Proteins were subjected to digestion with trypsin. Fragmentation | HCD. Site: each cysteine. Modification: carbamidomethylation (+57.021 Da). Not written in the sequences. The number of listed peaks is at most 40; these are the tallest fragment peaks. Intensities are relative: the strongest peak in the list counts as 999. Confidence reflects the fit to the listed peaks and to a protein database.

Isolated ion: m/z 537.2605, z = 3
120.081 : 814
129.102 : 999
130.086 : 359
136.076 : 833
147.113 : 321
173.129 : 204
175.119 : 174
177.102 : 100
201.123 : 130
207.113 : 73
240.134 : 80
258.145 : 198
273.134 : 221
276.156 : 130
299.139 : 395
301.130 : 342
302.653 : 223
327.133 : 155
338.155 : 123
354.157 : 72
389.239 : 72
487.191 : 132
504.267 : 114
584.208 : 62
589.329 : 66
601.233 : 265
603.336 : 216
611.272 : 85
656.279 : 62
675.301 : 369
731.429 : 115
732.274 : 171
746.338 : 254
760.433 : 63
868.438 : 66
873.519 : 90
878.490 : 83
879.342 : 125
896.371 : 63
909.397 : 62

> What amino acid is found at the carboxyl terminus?
The residue is lysine (K).

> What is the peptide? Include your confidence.
HYADNMFKVDIEK (confidence 99%)

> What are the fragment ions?
Imm-F at 120.081; y1-18 at 129.102; y1-17 at 130.086; Imm-Y at 136.076; y1 at 147.113; y2-18 at 258.145; a2 at 273.134; y2 at 276.156; b2 at 301.130; b3-18 at 354.157; y3 at 389.239; b4 at 487.191; y4 at 504.267; b5-17 at 584.208; b5 at 601.233; y5 at 603.336; b10(2+) at 611.272; y6 at 731.429; b6 at 732.274; y7 at 878.490; b7 at 879.342

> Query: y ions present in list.
y1, y2, y3, y4, y5, y6 and y7.

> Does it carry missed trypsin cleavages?
It contains 1, located after K8.

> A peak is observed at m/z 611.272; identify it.
m/z 611.272 = b10(2+); the first 10 residues (HYADNMFKVD), charge 2+.

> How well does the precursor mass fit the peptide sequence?
Theory gives m/z 537.2608; the error is then -0.6 ppm.